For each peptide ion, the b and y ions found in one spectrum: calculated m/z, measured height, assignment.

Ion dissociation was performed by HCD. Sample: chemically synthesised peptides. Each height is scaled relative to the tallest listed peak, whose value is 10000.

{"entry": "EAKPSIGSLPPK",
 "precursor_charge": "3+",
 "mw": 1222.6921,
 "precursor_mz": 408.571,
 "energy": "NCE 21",
 "Mz": [147.113, 171.113, 227.655, 244.166, 271.171, 299.682, 341.218, 454.302, 512.313, 513.267, 541.334, 598.356, 626.351, 683.372, 770.404],
 "h": [400, 400, 600, 1000, 200, 800, 10000, 1300, 400, 500, 1300, 6299, 500, 100, 400],
 "label": ["y1", "y3(2+)", "y4(2+)", "y2", "y5(2+)", "y6(2+)", "y3", "y4", "y10(2+)", "b5", "y5", "y6", "b6", "b7", "b8"]}

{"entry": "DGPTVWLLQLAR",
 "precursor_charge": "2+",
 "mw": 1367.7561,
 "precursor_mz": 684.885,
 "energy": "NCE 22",
 "Mz": [175.119, 246.156, 270.108, 359.240, 371.156, 470.225, 487.299, 598.861, 600.383, 627.372, 656.304, 713.467, 769.388, 882.472, 899.546, 998.615, 1010.531, 1099.662, 1123.615, 1194.652],
 "h": [500, 900, 100, 800, 600, 2800, 1500, 1899, 2000, 300, 900, 2000, 900, 600, 10000, 900, 300, 200, 300, 200],
 "label": ["y1", "y2", "b3", "y3", "b4", "b5", "y4", "y10(2+)", "y5", "y11(2+)", "b6", "y6", "b7", "b8", "y7", "y8", "b9", "y9", "b10", "b11"]}

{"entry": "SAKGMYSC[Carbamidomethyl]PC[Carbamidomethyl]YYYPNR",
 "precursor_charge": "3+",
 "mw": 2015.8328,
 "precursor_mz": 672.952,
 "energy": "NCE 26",
 "Mz": [159.076, 175.119, 193.611, 275.143, 289.162, 319.652, 356.674, 363.168, 386.215, 438.206, 443.183, 475.233, 518.221, 549.278, 566.748, 571.725, 638.297, 646.763, 653.257, 712.341, 725.329, 734.788, 875.405, 885.359, 929.889, 1035.435, 1132.488, 1142.443, 1305.506, 1468.569],
 "h": [100, 300, 400, 400, 300, 300, 200, 200, 4900, 200, 300, 1000, 300, 4700, 10000, 500, 1700, 1100, 400, 7900, 1600, 300, 5498, 5000, 100, 1801, 5298, 800, 500, 200],
 "label": ["b2", "y1", "y3(2+)", "y4(2+)", "y2", "b6(2+)", "y5(2+)", "b7(2+)", "y3", "y6(2+)", "b8(2+)", "b5", "y7(2+)", "y4", "y8(2+)", "b10(2+)", "b6", "y9(2+)", "b11(2+)", "y5", "b7", "b12(2+)", "y6", "b8", "y14(2+)", "y7", "y8", "b10", "b11", "b12"]}

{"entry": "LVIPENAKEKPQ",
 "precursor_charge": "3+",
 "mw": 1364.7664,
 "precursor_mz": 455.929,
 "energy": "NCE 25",
 "Mz": [213.160, 244.129, 326.244, 372.224, 407.725, 472.246, 501.267, 520.772, 577.314, 626.848, 629.362, 700.399, 814.442, 943.484, 1040.537],
 "h": [2500, 500, 100, 100, 100, 200, 100, 10000, 10000, 800, 100, 100, 300, 200, 400],
 "label": ["b2", "y2", "b3", "y3", "y7(2+)", "y8(2+)", "y4", "y9(2+)", "y10(2+)", "y11(2+)", "y5", "y6", "y7", "y8", "y9"]}

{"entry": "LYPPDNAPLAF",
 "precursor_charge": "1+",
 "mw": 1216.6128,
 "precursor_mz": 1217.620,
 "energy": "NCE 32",
 "Mz": [237.123, 277.155, 447.260, 518.297, 771.367, 844.420, 941.473, 1052.541],
 "h": [100, 400, 1500, 200, 1200, 500, 10000, 200],
 "label": ["y2", "b2", "y4", "y5", "b7", "y8", "y9", "b10"]}

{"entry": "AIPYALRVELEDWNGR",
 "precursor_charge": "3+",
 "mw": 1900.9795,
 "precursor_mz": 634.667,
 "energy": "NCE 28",
 "Mz": [185.128, 532.263, 647.290, 693.860, 729.378, 810.910, 859.436],
 "h": [2000, 1200, 800, 800, 5200, 3601, 10000],
 "label": ["b2", "y4", "y5", "y11(2+)", "y12(2+)", "y13(2+)", "y14(2+)"]}

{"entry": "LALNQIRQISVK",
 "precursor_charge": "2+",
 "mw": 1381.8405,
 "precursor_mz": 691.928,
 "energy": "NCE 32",
 "Mz": [147.113, 185.128, 246.181, 298.213, 333.213, 405.253, 412.255, 446.297, 469.283, 486.303, 525.825, 540.314, 543.325, 569.341, 574.356, 599.867, 618.875, 635.385, 653.398, 730.457, 809.499, 843.541, 937.558, 971.600, 1050.642, 1085.643, 1137.674, 1198.727, 1236.742, 1269.764],
 "h": [10000, 7900, 4900, 1500, 7202, 300, 1100, 1000, 3501, 500, 1000, 1400, 3000, 1500, 800, 8398, 200, 5200, 500, 3601, 1700, 2400, 3101, 1899, 3899, 4800, 4500, 2200, 4099, 500],
 "label": ["y1", "b2", "y2", "b3", "y3", "b7(2+)", "b4", "y4", "b8(2+)", "y8(2+)", "b9(2+)", "b5", "y9(2+)", "b10(2+)", "y5", "y10(2+)", "b11(2+)", "y11(2+)", "b6", "y6", "b7", "y7", "b8", "y8", "b9", "y9", "b10", "y10", "b11", "y11"]}

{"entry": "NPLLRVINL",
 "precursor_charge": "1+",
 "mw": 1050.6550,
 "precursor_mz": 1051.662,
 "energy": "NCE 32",
 "Mz": [212.103, 246.145, 325.187, 438.271, 594.372, 614.398, 693.441, 727.482, 806.525, 840.567, 920.568, 937.619],
 "h": [3420, 658, 8159, 4473, 10000, 2368, 3289, 2106, 3420, 1578, 8555, 2764],
 "label": ["b2", "y2", "b3", "b4", "b5", "y5", "b6", "y6", "b7", "y7", "b8", "y8"]}

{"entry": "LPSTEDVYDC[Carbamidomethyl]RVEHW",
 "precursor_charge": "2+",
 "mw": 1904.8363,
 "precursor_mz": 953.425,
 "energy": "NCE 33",
 "Mz": [205.097, 211.144, 298.176, 342.156, 399.224, 471.199, 528.266, 570.267, 582.748, 632.282, 643.293, 689.796, 742.362, 754.317, 782.851, 804.841, 848.357, 851.380, 886.399, 896.883, 1001.426, 1020.452, 1164.489, 1263.557, 1336.584, 1378.584, 1435.652, 1507.627, 1564.695, 1608.675, 1695.707, 1792.760],
 "h": [500, 3000, 1400, 5298, 500, 900, 600, 600, 200, 700, 2500, 500, 400, 700, 400, 1500, 1801, 1801, 10000, 7402, 3601, 700, 6699, 4199, 600, 3899, 200, 1801, 1300, 1700, 3000, 400],
 "label": ["y1", "b2", "b3", "y2", "b4", "y3", "b5", "y4", "y8(2+)", "y9(2+)", "b6", "y10(2+)", "b7", "y11(2+)", "b13(2+)", "y12(2+)", "y13(2+)", "b14(2+)", "y6", "y14(2+)", "y7", "b9", "y8", "y9", "b11", "y10", "b12", "y11", "b13", "y12", "y13", "y14"]}

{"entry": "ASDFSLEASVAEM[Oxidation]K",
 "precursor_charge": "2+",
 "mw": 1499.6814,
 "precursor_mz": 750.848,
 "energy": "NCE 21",
 "Mz": [147.113, 159.076, 274.103, 294.148, 421.172, 423.191, 494.228, 508.204, 593.296, 614.300, 621.288, 671.813, 680.328, 715.329, 751.365, 821.368, 880.408, 908.400, 993.492, 1007.468, 1078.505, 1080.524, 1207.548, 1227.593, 1342.620],
 "h": [300, 200, 1000, 700, 800, 1200, 2200, 800, 1000, 300, 900, 400, 2200, 200, 10000, 900, 3301, 200, 1600, 200, 300, 2000, 100, 400, 200],
 "label": ["y1", "b2", "b3", "y2", "b4", "y3", "y4", "b5", "y5", "y11(2+)", "b6", "y12(2+)", "y6", "y13(2+)", "y7", "b8", "y8", "b9", "y9", "b10", "b11", "y10", "b12", "y11", "y12"]}

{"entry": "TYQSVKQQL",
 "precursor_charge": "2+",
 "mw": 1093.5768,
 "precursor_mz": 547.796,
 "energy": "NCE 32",
 "Mz": [132.102, 265.118, 388.219, 393.177, 516.314, 579.277, 615.382, 702.414, 830.473, 835.431, 963.489],
 "h": [1801, 7202, 2200, 1899, 7300, 900, 2200, 10000, 7202, 2000, 1000],
 "label": ["y1", "b2", "y3", "b3", "y4", "b5", "y5", "y6", "y7", "b7", "b8"]}

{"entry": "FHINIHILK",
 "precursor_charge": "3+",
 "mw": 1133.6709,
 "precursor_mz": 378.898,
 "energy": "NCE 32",
 "Mz": [147.113, 255.674, 256.634, 260.197, 285.135, 312.216, 369.237, 373.281, 381.706, 398.219, 425.779, 438.248, 494.309, 510.340, 512.262, 623.424, 625.346, 737.467, 762.405, 850.551],
 "h": [6699, 1600, 100, 4800, 10000, 200, 500, 2800, 2400, 2400, 500, 200, 500, 2400, 3000, 1000, 3000, 2500, 1100, 500],
 "label": ["y1", "y4(2+)", "b4(2+)", "y2", "b2", "y5(2+)", "y6(2+)", "y3", "b6(2+)", "b3", "y7(2+)", "b7(2+)", "y8(2+)", "y4", "b4", "y5", "b5", "y6", "b6", "y7"]}

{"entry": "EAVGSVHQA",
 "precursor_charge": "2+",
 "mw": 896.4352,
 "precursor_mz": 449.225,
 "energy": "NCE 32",
 "Mz": [201.087, 218.114, 355.172, 454.241, 541.273, 598.294, 680.336, 697.363],
 "h": [4800, 1300, 6499, 1300, 2200, 10000, 900, 2600],
 "label": ["b2", "y2", "y3", "y4", "y5", "y6", "b7", "y7"]}

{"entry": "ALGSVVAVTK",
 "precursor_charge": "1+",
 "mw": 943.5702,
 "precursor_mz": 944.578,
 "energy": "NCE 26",
 "Mz": [248.160, 329.182, 347.229, 418.266, 428.250, 517.334, 527.319, 598.356, 616.403, 697.424, 760.456, 798.472],
 "h": [900, 900, 2700, 7900, 3401, 5098, 4800, 10000, 1500, 8101, 3301, 3101],
 "label": ["y2", "b4", "y3", "y4", "b5", "y5", "b6", "b7", "y6", "b8", "y8", "b9"]}